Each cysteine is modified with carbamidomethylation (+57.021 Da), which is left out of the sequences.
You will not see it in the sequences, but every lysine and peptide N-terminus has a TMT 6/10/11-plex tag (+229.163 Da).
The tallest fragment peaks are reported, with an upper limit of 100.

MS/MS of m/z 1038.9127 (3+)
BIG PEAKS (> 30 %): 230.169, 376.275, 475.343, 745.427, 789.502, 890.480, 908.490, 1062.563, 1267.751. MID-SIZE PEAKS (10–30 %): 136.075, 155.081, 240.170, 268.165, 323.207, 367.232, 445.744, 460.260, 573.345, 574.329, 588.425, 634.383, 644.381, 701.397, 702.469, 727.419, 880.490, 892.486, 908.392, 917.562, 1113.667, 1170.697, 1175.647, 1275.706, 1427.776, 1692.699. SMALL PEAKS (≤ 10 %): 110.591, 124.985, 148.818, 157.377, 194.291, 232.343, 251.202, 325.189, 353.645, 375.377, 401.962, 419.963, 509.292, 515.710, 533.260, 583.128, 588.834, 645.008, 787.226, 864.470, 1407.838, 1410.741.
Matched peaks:
376.275,y1 +K
475.343,y2 +V
588.425,y3 +I
702.469,y4 +N
789.502,y5 +S
917.562,y6 +Q
1113.667,y8 +PV
1170.697,y9 +G
1267.751,y10 +P
634.383,y10++
1427.776,y11 +C
460.260,b2 +TE
573.345,b3 +L
644.381,b4 +A
745.427,b5 +T
908.490,b6 +Y
1062.563,b8 +PG
1175.647,b9 +I
1410.741,y11-NH3
727.419,b5-H2O
890.480,b6-H2O
880.490,a6
155.081,int(PG)
268.165,int(PGI)
325.189,int(PVQ)
367.232,int(PGIV)
136.075,imm. Y
230.169,tag ion
Best hit: TELATYPGIVVSNICPGPVQSNIVK
Certainty: 99%
Chemical formula: C134[13C]8H234N32[15N]2O41S; Calculated monoisotopic mass: 3113.7201 Da; Precursor mass error: -1.2 ppm; Intensity explained: 74%; Bond coverage: 17 of 24; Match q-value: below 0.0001; Protein: Dehydrogenase/reductase 7 (DHRS7, A0ABI7ZCS0); Protein positions: 219-243; Measured neutral mass: 3113.716 Da

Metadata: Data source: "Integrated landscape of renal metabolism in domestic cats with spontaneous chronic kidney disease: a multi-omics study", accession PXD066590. Species of origin: Felis catus. The peptides result from digestion with trypsin. Note that the instrument was Orbitrap Fusion Lumos.